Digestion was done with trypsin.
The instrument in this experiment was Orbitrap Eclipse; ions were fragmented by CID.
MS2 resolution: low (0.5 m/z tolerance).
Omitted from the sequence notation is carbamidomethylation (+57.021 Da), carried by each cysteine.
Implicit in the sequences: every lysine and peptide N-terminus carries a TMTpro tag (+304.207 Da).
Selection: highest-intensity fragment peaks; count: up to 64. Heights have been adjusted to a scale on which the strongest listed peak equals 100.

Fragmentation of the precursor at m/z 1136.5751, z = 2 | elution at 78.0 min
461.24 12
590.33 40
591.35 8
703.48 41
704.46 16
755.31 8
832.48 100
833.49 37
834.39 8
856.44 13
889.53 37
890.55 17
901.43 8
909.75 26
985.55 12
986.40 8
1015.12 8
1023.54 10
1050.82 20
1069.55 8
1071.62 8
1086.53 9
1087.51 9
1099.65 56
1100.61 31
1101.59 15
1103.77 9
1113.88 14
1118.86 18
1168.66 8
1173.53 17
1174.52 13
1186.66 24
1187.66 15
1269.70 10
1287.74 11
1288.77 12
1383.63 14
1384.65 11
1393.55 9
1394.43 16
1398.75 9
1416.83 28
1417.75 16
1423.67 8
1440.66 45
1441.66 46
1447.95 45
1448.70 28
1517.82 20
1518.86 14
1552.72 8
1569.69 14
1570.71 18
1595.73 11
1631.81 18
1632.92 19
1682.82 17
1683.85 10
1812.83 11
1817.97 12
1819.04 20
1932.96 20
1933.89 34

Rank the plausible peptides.
GVEIEGPLSTETNWDIAH
Posterior probability: 0.99

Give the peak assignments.
832.48 (b5) | 1099.65 (b8) | 1441.66 (y13 M+1) | 1440.66 (y13) | 703.48 (b4) | 590.33 (b3) | 833.49 (b5 M+1) | 889.53 (b6) | 1100.61 (b8 M+1) | 1416.83 (b11) | 1186.66 (b9) | 1932.96 (b15) | 1517.82 (b12) | 1632.92 (b13 M+1) | 1631.81 (b13) | 890.55 (b6 M+1) | 1682.82 (y15) | 1173.53 (y10) | 1417.75 (b11 M+1) | 704.46 (b4 M+1) | 1187.66 (b9 M+1) | 1569.69 (y14) | 1383.63 (y12) | 1518.86 (b12 M+1) | 1174.52 (y10 M+1) | 856.44 (y7) | 461.24 (b2) | 1817.97 (b14) | 985.55 (y8) | 1287.74 (b10) | 1384.65 (y12 M+1) | 1683.85 (y15 M+1) | 1269.70 (b10-H2O) | 1086.53 (y9) | 1398.75 (b11-H2O) | 986.40 (y8 M+1) | 591.35 (b3 M+1) | 1071.62 (a8) | 1552.72 (y14-NH3) | 1423.67 (y13-NH3) | 755.31 (y6) | 1168.66 (b9-H2O)

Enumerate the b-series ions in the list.
b2, b3, b4, b5, b6, b8, b9, b10, b11, b12, b13, b14 and b15.